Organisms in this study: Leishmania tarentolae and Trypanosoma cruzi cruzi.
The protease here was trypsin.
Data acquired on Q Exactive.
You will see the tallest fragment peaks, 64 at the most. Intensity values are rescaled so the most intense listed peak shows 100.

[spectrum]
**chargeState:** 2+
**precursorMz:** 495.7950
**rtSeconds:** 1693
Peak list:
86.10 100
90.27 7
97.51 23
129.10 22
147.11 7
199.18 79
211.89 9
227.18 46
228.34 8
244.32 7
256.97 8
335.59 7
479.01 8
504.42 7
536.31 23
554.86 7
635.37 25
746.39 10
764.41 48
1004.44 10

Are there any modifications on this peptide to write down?
No, none.

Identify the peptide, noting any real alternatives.
LLEVSSKSK
Probability: 0.99

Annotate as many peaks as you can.
y_1 147.11 | y_5 536.31 | y_6 635.37 | y_7 764.41 | b_2 227.18 | y_1-18 129.10 | a_2 199.18 | immonium L/I 86.10

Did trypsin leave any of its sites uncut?
Yes: after K7 (1 in all).

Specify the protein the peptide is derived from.
Uncharacterized protein (ECC02_003325, A0A7J6YAK2, Trypanosoma cruzi), residues 599 to 607; the same sequence is also encoded elsewhere (other genes: 1).

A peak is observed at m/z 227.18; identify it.
m/z: 227.18 | Ion: b_2 | Description: the first 2 residues (LL), charge 1+